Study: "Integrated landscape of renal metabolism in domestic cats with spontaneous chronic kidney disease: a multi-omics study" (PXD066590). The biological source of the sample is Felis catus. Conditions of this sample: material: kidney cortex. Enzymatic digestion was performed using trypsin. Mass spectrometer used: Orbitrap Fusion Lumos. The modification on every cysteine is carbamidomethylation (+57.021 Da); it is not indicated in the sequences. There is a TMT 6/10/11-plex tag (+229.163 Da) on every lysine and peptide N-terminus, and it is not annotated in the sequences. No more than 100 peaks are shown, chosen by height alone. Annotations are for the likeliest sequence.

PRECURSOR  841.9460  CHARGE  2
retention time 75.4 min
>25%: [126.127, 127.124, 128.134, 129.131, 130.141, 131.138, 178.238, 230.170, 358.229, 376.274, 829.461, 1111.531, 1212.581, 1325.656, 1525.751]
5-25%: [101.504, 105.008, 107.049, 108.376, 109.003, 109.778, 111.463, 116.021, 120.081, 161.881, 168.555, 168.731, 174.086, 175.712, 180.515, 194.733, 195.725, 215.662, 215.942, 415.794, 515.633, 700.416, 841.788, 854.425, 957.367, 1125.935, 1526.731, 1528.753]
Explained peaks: 376.27 [y1+], 854.43 [y5+], 1111.53 [y7+], 1212.58 [y8+], 1325.66 [y9+], 358.23 [b1+], 700.42 [b4+], 829.46 [b5+], 230.17 [cleaved tag], 126.13 [reporter], 127.12 [reporter], 128.13 [reporter], 129.13 [reporter], 130.14 [reporter], 131.14 [reporter]
Proposed sequence: QLTQEMMSEK, probability 99%
Formula: C65[13C]8H125N15[15N]2O23S2; Error: -0.6 ppm; Cleavages seen: 6 of 9; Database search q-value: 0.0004; Protein: Ribosome receptor lysine/proline rich domain-containing protein (KTN1, A0ABI7YP03); Position in protein: 357-366; Protein's organism: Felis catus; Measured neutral mass: 1681.877 Da; Order not shown by the fragments: M6-E9